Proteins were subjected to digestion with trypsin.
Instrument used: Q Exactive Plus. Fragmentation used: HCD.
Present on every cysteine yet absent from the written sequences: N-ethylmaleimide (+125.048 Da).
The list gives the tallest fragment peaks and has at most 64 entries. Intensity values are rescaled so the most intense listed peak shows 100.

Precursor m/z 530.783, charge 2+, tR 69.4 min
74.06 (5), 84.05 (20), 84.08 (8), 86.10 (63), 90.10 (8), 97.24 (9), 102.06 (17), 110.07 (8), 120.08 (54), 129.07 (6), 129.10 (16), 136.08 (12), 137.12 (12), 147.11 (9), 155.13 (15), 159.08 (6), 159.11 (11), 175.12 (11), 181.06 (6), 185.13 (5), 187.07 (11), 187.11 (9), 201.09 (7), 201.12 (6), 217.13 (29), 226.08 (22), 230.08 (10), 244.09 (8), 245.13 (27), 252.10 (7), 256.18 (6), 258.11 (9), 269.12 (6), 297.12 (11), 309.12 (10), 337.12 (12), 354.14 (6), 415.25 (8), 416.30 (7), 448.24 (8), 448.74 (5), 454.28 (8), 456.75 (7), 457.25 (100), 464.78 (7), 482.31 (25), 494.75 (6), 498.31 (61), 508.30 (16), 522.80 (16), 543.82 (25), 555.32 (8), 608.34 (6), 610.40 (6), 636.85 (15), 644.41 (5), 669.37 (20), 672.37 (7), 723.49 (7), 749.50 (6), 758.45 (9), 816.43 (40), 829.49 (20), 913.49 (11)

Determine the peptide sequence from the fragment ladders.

A precursor at m/z 530.783 with charge 2+ means a neutral mass of 1059.551 Da.

We read the y series from the C-terminus, starting from water plus a proton (19.018):
y1 155.13: +136.11 = K(+8.01)
y2 256.18: +101.05 = T
y4 454.28: +198.10 = perhaps P + T (order unknown)
y5 555.32: +101.04 = T
y6 669.37: +114.05 = N
y7 816.43: +147.06 = F
y8 913.49: +97.06 = P
Beyond the last y ion, up to the whole peptide (MH+): 147.07 = F

Partial sequence: FPFNT[198.10]TK(+8).

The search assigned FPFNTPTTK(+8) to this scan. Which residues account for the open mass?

PT weighs 198.100, for the gap of 198.10.
The peptide's calculated mass is 1059.548 Da.

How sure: 0.99
Peak labels:
y1+	155.13
y2+	256.18
y4+	454.28
y5+	555.32
y6+	669.37
y7+	816.43
y8+	913.49
y8++	457.25
b2+	245.13
y1-H2O+	137.12
y8-H2O++	448.24
y8-NH3++	448.74
a2+	217.13
immonium T	74.06
immonium F	120.08